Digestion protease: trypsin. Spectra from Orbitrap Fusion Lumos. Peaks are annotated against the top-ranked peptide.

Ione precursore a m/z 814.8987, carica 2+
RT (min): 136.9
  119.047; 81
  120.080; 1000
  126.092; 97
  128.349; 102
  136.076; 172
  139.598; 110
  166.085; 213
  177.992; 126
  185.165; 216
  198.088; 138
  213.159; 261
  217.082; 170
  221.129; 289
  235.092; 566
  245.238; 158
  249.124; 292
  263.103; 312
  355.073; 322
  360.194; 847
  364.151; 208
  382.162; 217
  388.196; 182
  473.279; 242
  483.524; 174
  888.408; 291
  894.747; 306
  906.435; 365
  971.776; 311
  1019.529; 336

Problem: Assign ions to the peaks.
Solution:
235.092  y(2)
382.162  y(3)
213.159  b(2)
360.194  b(3)
473.279  b(4)
906.435  b(8)
1019.529  b(9)
217.082  y(2)-H2O
364.151  y(3)-H2O
185.165  a(2)
221.129  int. FT-CO
249.124  int. FT
263.103  int. DF
120.080  imm F

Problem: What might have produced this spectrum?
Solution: LVM[Oxidation]LFGDNLLDFTD - 0.99

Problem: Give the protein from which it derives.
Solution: 5'-nucleotidase, lipoprotein e(P4) family (D7S40_06905, A0A641A9C1), residues 213 to 226 (not unique: other genes encoding it, 7).

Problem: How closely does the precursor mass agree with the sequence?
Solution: Theoretical m/z 814.8975; mass error +1.5 ppm.

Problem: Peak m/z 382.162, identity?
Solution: m/z 382.162, ion y(3), the last 3 residues (FTD), charge 1+.

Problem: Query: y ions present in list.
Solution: y2 and y3.